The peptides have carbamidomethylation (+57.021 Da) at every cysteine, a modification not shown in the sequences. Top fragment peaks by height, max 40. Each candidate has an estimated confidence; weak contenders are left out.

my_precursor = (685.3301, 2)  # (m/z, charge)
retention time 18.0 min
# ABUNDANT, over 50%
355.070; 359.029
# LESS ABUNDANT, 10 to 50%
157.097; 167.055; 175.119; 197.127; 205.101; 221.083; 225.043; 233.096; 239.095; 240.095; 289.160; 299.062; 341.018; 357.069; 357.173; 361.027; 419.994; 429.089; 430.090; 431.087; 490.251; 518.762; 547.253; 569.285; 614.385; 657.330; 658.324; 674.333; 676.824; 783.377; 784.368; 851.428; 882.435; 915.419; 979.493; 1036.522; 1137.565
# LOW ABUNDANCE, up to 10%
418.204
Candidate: TMTGPVVHEENR 0.99
Elemental formula: C56H92N18O20S | Calculated monoisotopic mass: 1368.6456 Da | Intensity explained: 37% | Cleavages seen: 9 of 11 | Protein: NADH-quinone oxidoreductase chain M (NADH dehydrogenase I, chain M) (NDH-1, chain M) (nuoM, Q0RRV6) | Observed mass: 1368.646 Da | Order not shown by the fragments: T1-M2, V7-H8
Ions assigned: 175.12 y(1) | 205.10 a(2) | 233.10 b(2) | 289.16 y(2) | 418.20 y(3) | 490.25 y(8)^2+ | 518.76 y(9)^2+ | 547.25 y(4) | 569.29 y(10)^2+ | 676.82 prec-NH3^2+ | 783.38 y(6) | 882.44 y(7) | 979.49 y(8) | 1036.52 y(9) | 1137.57 y(10)

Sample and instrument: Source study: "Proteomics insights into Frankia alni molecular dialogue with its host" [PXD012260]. Derived from Frankia alni ACN14a. Digested with trypsin. Instrument for these spectra: Q Exactive.